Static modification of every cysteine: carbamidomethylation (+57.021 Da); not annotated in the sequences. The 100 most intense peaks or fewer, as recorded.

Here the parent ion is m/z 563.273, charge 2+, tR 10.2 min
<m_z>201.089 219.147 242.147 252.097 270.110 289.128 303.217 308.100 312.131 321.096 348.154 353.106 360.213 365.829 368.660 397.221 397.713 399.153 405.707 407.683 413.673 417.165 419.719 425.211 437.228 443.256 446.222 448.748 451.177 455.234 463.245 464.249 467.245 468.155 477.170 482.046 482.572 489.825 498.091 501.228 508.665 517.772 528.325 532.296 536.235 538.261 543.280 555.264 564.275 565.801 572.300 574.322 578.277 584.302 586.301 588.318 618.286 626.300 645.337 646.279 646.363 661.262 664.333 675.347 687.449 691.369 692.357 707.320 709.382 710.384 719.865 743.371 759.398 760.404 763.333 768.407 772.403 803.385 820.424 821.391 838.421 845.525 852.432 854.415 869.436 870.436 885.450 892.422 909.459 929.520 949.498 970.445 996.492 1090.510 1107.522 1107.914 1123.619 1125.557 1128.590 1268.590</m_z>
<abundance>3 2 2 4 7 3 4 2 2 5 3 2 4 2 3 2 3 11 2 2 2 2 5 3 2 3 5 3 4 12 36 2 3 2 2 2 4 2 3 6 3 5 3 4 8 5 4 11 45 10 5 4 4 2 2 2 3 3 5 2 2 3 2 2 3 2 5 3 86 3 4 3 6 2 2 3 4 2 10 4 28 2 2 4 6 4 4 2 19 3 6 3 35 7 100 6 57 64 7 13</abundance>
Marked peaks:
- b3-H2O, 270.110
- y2, 303.217
- int AEF, 348.154
- b4-H2O, 399.153
- b4, 417.165
- y6²⁺, 419.719
- y3-NH3, 446.222
- y7²⁺, 455.234
- y3, 463.245
- y3 iso1, 464.249
- y5-NH3, 692.357
- y5, 709.382
- y5 iso1, 710.384
- y6-H2O, 820.424
- y6-NH3, 821.391
- y6, 838.421
- y7-NH3, 892.422
- y7, 909.459
- y8, 996.492
Possible sequences: {"ESAEFVCKR": 0.99}
PTMs: only the fixed ones
Chemical formula: C47H76N14O16S
Backbone bonds with an ion: 6 of 8
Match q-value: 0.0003
Taxon: Homo sapiens
Specificity: one end was not made by the enzyme
Order not shown by the fragments: F5-V6, K8-R9

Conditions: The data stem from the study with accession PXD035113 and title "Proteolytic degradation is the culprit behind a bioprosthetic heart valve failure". The sample is from Homo sapiens. The proteins underwent trypsin digestion. The spectra were recorded on maXis.